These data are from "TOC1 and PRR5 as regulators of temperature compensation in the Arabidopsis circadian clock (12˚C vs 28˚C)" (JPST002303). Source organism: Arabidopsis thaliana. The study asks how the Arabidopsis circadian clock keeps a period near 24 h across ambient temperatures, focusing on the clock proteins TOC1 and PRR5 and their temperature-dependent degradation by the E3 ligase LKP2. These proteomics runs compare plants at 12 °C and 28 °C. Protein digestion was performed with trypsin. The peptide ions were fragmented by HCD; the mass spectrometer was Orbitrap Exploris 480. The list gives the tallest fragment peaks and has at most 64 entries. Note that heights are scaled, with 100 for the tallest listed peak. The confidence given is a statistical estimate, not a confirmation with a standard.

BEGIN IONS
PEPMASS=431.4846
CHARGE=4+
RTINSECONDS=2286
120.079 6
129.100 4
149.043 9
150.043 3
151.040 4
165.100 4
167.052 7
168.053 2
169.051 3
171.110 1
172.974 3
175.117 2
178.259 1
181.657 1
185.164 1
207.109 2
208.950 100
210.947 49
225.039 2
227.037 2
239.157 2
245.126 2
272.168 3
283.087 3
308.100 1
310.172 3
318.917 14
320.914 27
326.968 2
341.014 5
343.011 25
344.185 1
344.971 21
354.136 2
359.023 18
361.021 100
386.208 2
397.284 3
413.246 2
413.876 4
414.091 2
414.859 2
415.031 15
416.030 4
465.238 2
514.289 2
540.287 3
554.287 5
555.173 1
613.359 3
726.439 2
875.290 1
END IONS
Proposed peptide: SKQSNVSEHLVEIPR
How sure: strong
Monoisotopic mass: 1721.9060 Da; Error: +1.9 ppm; Intensity explained: 3%; Bonds covered: 7 of 14; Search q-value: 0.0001; Precursor neutral mass: 1721.909 Da; Order taken from the database: S1-Q3, S4-V6, S7-H9, E12-I13
Fragment assignments: 175.117 y1; 207.109 b4-H2O 2+; 272.168 y2; 344.185 b3; 514.289 y4; 540.287 y9 2+; 613.359 y5; 726.439 y6